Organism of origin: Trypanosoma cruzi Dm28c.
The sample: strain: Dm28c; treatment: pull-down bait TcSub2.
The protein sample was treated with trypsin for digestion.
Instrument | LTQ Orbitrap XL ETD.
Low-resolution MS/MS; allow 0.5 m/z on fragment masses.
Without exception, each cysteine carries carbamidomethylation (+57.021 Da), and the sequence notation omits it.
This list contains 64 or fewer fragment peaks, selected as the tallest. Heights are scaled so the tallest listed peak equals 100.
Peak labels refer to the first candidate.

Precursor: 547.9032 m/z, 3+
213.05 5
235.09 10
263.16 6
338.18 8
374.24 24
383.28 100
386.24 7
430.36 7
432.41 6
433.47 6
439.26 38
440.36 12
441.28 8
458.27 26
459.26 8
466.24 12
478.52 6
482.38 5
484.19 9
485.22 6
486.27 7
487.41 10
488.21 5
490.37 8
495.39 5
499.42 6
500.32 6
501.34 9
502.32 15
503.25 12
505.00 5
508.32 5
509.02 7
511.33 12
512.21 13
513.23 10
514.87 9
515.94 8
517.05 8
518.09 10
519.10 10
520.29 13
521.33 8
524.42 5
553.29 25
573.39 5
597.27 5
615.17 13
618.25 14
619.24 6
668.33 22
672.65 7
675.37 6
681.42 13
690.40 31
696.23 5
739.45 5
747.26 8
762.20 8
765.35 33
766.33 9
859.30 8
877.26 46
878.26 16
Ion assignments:
338.18	y(2) +YR
466.24	y(3) +Q
553.29	y(4) +S
668.33	y(5) +D
765.35	y(6) +P
383.28	y(6)^2
484.19	y(8)^2 +SD
690.40	y(12)^2
263.16	b(2) +YV
675.37	b(6)
762.20	b(7) +S
877.26	b(8) +D
439.26	b(8)^2
681.42	y(12)-H2O^2
859.30	b(8)-H2O
235.09	a(2)
766.33	y(6) iso1
878.26	b(8) iso1
Top hit: YVGHSMSDPDSQYR
Posterior probability: 99%
PTMs: none
Precursor error: -0.7 ppm
Backbone bonds with an ion: 8 of 13
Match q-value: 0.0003
Protein: Pyruvate dehydrogenase E1 component subunit alpha (TCDM_05264, V5AZ52)
Species: Trypanosoma cruzi